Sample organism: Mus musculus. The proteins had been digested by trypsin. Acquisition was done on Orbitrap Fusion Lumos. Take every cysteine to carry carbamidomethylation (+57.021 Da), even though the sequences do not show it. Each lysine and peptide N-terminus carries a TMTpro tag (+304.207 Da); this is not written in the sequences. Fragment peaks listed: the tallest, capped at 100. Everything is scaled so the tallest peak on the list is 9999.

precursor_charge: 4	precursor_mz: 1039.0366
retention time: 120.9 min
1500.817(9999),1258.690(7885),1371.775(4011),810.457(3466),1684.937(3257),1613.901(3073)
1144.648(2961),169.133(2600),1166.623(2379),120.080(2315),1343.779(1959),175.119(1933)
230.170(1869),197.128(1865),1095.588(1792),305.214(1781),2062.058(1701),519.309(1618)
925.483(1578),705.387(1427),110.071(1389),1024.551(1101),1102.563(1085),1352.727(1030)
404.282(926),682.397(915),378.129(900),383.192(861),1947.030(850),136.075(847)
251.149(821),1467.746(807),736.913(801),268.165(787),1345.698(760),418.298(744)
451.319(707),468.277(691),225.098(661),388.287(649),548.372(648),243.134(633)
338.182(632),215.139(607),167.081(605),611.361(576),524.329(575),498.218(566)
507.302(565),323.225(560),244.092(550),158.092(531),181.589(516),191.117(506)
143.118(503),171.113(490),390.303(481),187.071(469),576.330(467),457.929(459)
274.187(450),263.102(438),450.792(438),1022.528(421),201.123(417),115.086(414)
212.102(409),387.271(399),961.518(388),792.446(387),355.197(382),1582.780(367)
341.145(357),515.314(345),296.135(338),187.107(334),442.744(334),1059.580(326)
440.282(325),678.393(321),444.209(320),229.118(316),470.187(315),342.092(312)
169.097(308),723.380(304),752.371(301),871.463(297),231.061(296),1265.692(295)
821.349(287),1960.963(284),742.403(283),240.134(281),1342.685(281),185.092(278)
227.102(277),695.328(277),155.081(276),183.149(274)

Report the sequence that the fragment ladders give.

The precursor is at m/z 1039.0366, its charge is 4+, and its neutral mass is 4152.117 Da.

Take water plus a proton (19.018) as the start and read the y series from the C-terminus:
y1 175.119: +156.101 = R
y2 274.187: +99.068 = V
y3 387.271: +113.084 = L/I
y4 524.329: +137.058 = H
y5 611.361: +87.032 = S
y6 682.397: +71.036 = A
y7 810.457: +128.060 = Q
y8 925.483: +115.026 = D
y9 1024.551: +99.068 = V
y10 1095.588: +71.037 = A
y11 1166.623: +71.035 = A
y12 1265.692: +99.069 = V
y13 1352.727: +87.035 = S
y14 1467.746: +115.019 = D
y15 1582.780: +115.034 = D
Last y ion to MH+: 2570.34 = an unassigned stretch

The b ladder begins at 1.007 (a proton) and is read from the N-terminus:
b1 468.277: +467.270 = Y with the terminal +304.21
b 1144.648: +676.371 = an unassigned stretch
b 1258.690: +114.042 = N
b 1371.775: +113.085 = L/I
b 1500.817: +129.042 = E
b 1613.901: +113.084 = L/I
b 1684.937: +71.036 = A
b 1947.030: +262.093 = perhaps D + F, or M + M (order unknown)
b 2062.058: +115.028 = D

Across the two ladders, b 2062.058 to the complement of y 1582.780: 509.29 = an unassigned stretch

Sequence with mass gaps: Y<676.371>NLELA<262.093>D<509.29>DDSVAAVDQASHLVR. L stands for leucine or isoleucine, which have the same mass.

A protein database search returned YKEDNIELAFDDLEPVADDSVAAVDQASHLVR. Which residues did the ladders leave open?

K[TMTpro]ED accounts for the 676.371 gap (calc. 676.372).
FD accounts for the 262.093 gap (calc. 262.095).
LEPVA accounts for the 509.29 gap (calc. 509.285).
Its calculated mass is 4152.115 Da, and the precursor gives 4152.117.

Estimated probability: 99%
Peaks accounted for: 175.119 -> y1 +R, 274.187 -> y2 +V, 387.271 -> y3 +L, 524.329 -> y4 +H, 611.361 -> y5 +S, 682.397 -> y6 +A, 810.457 -> y7 +Q, 925.483 -> y8 +D, 1024.551 -> y9 +V, 1095.588 -> y10 +A, 1166.623 -> y11 +A, 1265.692 -> y12 +V, 1352.727 -> y13 +S, 1467.746 -> y14 +D, 1582.780 -> y15 +D, 468.277 -> b1 +Y, 450.792 -> b2++ +K, 515.314 -> b3++ +E, 1144.648 -> b4 +D, 1258.690 -> b5 +N, 1371.775 -> b6 +I, 1500.817 -> b7 +E, 1613.901 -> b8 +L, 1684.937 -> b9 +A, 1947.030 -> b11 +FD, 2062.058 -> b12 +D, 158.092 -> y1-NH3, 507.302 -> y4-NH3, 792.446 -> y7-H2O, 1960.963 -> y19-H2O, 742.403 -> b7-NH3++, 1022.528 -> b12-H2O++, 440.282 -> a1, 1343.779 -> a6, 143.118 -> int. VA-CO, 169.097 -> int. SV-H2O, 169.133 -> int. PV-CO, 171.113 -> int. VA, 187.071 -> int. AD, 187.107 -> int. SV, 197.128 -> int. PV, 201.123 -> int. DL-CO, 215.139 -> int. IE-CO, 225.098 -> int. SH, 227.102 -> int. EP, 229.118 -> int. DL, 231.061 -> int. DD, 243.134 -> int. IE, 244.092 -> int. DQ, 251.149 -> int. HL, 263.102 -> int. FD, 268.165 -> int. PVA, 296.135 -> int. ASH, 338.182 -> int. SHL, 378.129 -> int. FDD, 383.192 -> int. PVAD, 498.218 -> int. PVADD, 110.071 -> immonium H, 120.080 -> immonium F, 136.075 -> immonium Y, 305.214 -> whole tag